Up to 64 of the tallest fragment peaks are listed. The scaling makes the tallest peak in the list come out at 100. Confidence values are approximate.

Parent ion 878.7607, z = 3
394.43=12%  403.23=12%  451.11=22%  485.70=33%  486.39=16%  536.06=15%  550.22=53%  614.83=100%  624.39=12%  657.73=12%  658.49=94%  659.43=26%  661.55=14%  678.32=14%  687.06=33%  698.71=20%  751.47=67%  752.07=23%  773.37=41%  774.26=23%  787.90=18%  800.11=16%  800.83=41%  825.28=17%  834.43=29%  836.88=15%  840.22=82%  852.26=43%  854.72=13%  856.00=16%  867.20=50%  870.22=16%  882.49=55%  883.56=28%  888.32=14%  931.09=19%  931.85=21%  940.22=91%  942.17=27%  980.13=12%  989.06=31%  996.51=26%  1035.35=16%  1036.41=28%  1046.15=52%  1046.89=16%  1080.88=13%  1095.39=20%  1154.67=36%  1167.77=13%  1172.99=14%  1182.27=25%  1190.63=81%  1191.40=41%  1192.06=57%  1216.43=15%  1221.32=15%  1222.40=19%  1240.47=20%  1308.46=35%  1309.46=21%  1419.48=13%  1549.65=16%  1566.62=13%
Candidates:
  [+229.1629]-AK[+229.1629]ENS[+79.9663]EESGEFDDLVSALR (secure)
PTMs: a TMT 6/10/11-plex tag on the N-terminus, a TMT 6/10/11-plex tag on K2 and phosphorylation on S5
Molecular formula: C103[13C]8H179N26[15N]2O43P
Precursor mass error: -0.9 ppm
Intensity explained: 51%
From protein: Disheveled-associated activator of morphogenesis 1 (DAAM1, Q9Y4D1)
Residues: 1023-1041
Order not fixed by the main ion series: K2-E3, S8-E10, D13-V15, S16-R19
Ions assigned:
773.37: y7
888.32: y8
1035.35: y9
1308.46: y12
1566.62: y14
867.20: y15^2
1167.77: y18^2
394.43: b3^2
800.83: b10^2
931.85: b12^2
1095.39: b15^2
1549.65: y14-NH3
485.70: b5-H3PO4^2
550.22: b6-H3PO4^2
614.83: b7-H3PO4^2
687.06: b9-H3PO4^2
751.47: b10-H3PO4^2
825.28: b11-H3PO4^2
882.49: b12-H3PO4^2
996.51: b14-H3PO4^2
1036.41: b14-H2O^2
658.49: y6 or b2
940.22: b13-H3PO4^2 or y17-H3PO4^2
980.13: b13-H2O^2 or y17-H2O^2
989.06: y17^2 or b13^2
774.26: y7 isotope
1309.46: y12 isotope

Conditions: Sampled organism(s): Homo sapiens. Sample conditions: material: liver biopsy; clinical group: chronic hepatitis C virus infection; treatment: before and after direct-acting antiviral therapy mixed in TMT plex. Instrument used: Orbitrap Fusion. Fragments were measured at unit resolution, so match them within 0.5 m/z.